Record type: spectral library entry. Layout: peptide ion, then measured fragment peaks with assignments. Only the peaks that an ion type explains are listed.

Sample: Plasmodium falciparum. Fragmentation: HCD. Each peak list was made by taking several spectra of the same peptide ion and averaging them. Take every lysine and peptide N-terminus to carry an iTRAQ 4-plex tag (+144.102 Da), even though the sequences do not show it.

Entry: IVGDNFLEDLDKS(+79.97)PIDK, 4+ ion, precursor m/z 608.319
145.11 = 59 = whole tag
215.14 = 5 = int. LE-CO
227.07 = 3 = int. ED-H2O
230.20 = 14 = a1
243.14 = 4 = int. LE
245.08 = 4 = int. ED
258.20 = 29 = b1
291.22 = 95 = y1
357.26 = 17 = b2
358.16 = 3 = int. LED
386.17 = 2 = int. VGDN
388.23 = 9 = y2-H2O
406.24 = 31 = y2
414.29 = 9 = b3
479.31 = 53 = y6-H3PO4++
519.33 = 6 = y3
529.31 = 53 = b4
536.82 = 12 = y7-H3PO4++
593.36 = 20 = y8-H3PO4++
615.36 = 9 = a5
616.38 = 25 = y4
625.35 = 2 = b5-H2O
626.33 = 5 = b5-NH3
643.36 = 100 = b5
650.88 = 17 = y9-H3PO4++
685.41 = 16 = y5-H3PO4
715.40 = 18 = y10-H3PO4++
762.43 = 15 = a6
771.94 = 4 = y11-H3PO4++
790.43 = 33 = b6
ID confidence: 0.99

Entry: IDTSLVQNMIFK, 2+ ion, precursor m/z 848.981
145.11 = 22 = whole tag
183.11 = 6 = int. SL-H2O
201.12 = 6 = int. SL
258.19 = 6 = b1
291.21 = 100 = y1
373.22 = 25 = b2
438.28 = 91 = y2
456.26 = 21 = b3-H2O
474.27 = 11 = b3
533.30 = 9 = a4
543.29 = 30 = b4-H2O
551.37 = 31 = y3
561.30 = 28 = b4
646.39 = 9 = a5
656.37 = 49 = b5-H2O
674.39 = 16 = b5
682.41 = 16 = y4
773.45 = 15 = b6
796.45 = 11 = y5
901.51 = 7 = b7
907.48 = 11 = y6-NH3
924.51 = 9 = y6
1015.56 = 6 = b8
1023.58 = 8 = y7
ID confidence: 0.99